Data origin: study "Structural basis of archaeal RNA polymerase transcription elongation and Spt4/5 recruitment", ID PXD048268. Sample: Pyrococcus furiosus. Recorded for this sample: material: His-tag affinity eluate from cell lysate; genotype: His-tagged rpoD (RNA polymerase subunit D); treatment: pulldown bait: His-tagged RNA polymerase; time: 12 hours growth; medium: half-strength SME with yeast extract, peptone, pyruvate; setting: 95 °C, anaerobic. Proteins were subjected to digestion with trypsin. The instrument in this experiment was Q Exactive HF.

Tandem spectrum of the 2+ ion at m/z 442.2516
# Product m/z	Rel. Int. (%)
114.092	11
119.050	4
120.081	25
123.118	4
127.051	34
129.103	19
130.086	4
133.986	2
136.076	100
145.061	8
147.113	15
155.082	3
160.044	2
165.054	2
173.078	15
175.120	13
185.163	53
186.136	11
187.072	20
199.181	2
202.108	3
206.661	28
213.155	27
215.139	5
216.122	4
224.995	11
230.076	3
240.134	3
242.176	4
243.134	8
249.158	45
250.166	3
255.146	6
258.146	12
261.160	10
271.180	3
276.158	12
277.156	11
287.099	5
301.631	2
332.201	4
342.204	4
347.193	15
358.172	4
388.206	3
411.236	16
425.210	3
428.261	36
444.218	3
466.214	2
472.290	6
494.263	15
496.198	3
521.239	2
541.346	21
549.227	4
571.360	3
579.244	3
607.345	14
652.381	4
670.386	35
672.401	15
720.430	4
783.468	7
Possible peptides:
* YLIFAEK (confidence 0.99)
PTMs: none | Theoretical neutral mass: 882.4851 Da | Intensity explained: 37% | Bonds covered: 6 of 6
Fragment assignments: F immonium at 120.081, y1-H2O at 129.103, y1-NH3 at 130.086, Y immonium at 136.076, y1 at 147.113, a2 at 249.158, y2-H2O at 258.146, y2 at 276.158, b2 at 277.156, y3 at 347.193, y4 at 494.263, y5 at 607.345, y6 at 720.430